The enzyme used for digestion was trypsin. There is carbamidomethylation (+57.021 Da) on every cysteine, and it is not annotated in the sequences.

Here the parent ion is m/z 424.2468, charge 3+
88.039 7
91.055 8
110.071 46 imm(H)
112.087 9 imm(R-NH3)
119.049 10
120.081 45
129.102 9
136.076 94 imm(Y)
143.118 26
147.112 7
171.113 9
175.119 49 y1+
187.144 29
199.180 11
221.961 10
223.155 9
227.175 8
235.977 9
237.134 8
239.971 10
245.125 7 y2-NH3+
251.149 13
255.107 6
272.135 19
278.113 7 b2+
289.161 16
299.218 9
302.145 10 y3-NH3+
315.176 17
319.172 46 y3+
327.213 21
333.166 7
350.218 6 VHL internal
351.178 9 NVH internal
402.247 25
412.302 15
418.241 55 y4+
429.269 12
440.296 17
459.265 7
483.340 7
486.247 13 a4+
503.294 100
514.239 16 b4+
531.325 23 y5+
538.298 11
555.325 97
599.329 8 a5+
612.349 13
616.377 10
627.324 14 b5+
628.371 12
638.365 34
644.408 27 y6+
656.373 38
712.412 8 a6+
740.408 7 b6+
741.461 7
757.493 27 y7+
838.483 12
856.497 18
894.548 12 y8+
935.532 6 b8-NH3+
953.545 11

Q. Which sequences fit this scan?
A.
#1 YNVHLLIVGSR, 0.99

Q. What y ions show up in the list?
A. y1, y3, y4, y5, y6, y7 and y8.

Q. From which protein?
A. Usp domain-containing protein (G4V5S2), residues 124 to 134.